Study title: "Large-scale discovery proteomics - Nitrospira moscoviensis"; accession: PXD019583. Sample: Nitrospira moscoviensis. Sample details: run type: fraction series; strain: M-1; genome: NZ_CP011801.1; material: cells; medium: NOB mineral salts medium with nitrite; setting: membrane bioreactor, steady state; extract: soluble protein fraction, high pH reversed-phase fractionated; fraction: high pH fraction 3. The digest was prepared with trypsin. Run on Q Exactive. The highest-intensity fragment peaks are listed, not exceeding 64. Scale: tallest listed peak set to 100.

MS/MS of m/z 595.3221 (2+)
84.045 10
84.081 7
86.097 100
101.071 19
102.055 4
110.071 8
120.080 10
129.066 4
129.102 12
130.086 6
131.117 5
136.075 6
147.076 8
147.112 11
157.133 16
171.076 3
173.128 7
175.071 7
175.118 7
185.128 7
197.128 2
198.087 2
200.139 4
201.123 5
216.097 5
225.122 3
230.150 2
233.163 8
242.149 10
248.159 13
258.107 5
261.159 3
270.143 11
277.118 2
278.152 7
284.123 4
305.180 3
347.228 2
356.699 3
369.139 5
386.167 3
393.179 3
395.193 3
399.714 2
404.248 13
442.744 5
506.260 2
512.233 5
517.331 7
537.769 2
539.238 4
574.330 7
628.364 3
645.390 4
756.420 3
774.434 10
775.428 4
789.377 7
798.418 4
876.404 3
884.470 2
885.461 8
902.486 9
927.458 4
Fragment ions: 147.112 = y1+ +K, 248.159 = y2+ +T, 347.228 = y3+ +V, 404.248 = y4+ +G, 517.331 = y5+ +L, 645.390 = y6+ +Q, 774.434 = y7+ +E, 902.486 = y8+ +Q, 175.071 = b2+ +SS, 129.102 = y1-H2O+, 130.086 = y1-NH3+, 230.150 = y2-H2O+, 628.364 = y6-NH3+, 756.420 = y7-H2O+, 885.461 = y8-NH3+, 442.744 = y8-H2O++, 270.143 = b3-H2O+, 147.076 = a2+, 173.128 = internal SI-CO, 201.123 = internal SI, 242.149 = internal IQ, 258.107 = internal QE, 386.167 = internal QEQ, 84.045 = imm(E-H2O), 84.081 = imm(K-NH3), 86.097 = imm(L/I), 101.071 = imm(Q), 102.055 = imm(E)
Best hit: SSIQEQLGVTK [99%]
Mods: none
Chemical formula: C50H88N14O19
Precursor mass error: -4.5 ppm
Explained intensity: 64%
Backbone bonds with an ion: 9 of 10
From protein: UDP-N-acetylglucosamine 2-epimerase-like protein (NITMOv2_3399, A0A0K2GFR0)
Organism: Nitrospira moscoviensis
Measured neutral mass: 1188.630 Da
Residues whose order the peaks leave open: none